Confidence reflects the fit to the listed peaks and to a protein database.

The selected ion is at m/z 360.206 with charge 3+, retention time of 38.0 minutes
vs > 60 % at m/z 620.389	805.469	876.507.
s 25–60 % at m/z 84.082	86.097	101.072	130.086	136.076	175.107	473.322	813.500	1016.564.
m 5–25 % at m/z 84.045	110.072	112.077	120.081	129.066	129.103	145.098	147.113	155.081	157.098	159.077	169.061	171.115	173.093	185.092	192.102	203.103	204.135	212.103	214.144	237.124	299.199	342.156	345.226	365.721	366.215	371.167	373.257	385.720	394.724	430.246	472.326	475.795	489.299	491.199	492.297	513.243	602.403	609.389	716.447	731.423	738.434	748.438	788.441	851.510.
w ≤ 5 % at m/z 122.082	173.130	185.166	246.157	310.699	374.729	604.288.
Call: TTAGQFLRGK - 99%
Chemical formula: C47H79N15O14; Calculated mass: 1077.5931 Da; Share of listed intensity explained: 63%; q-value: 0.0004; Protein match: Protein O-mannosyl-transferase TMTC3 (TMTC3, Q6ZXV5); Residues the ladder does not order: L7-R8
Peak assignments: immonium Q-NH3 (84.05); immonium K-NH3 (84.08); immonium L/I (86.10); immonium Q (101.07); immonium F (120.08); int AG (129.07); y1-H2O (129.10); y1-NH3 (130.09); int TA-CO (145.10); y1 (147.11); int TA-H2O (155.08); int TA (173.09); a2 (175.11); b2-H2O (185.09); b2 (203.10); y2 (204.14); y5 2+ (310.70); y6-NH3 2+ (366.22); y6 2+ (374.73); y7-NH3 2+ (394.72); y8-NH3 2+ (430.25); y4 (473.32); y5 (620.39); y6-NH3 (731.42); y7-NH3 (788.44); y7 (805.47); y8 (876.51)

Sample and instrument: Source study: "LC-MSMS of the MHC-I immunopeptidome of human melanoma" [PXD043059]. Source organism: Homo sapiens. Sample details: extract: MHC class I immunoprecipitated peptides. Was there a digestion step? No, the peptides were measured without protease treatment. MS instrument: orbitrap.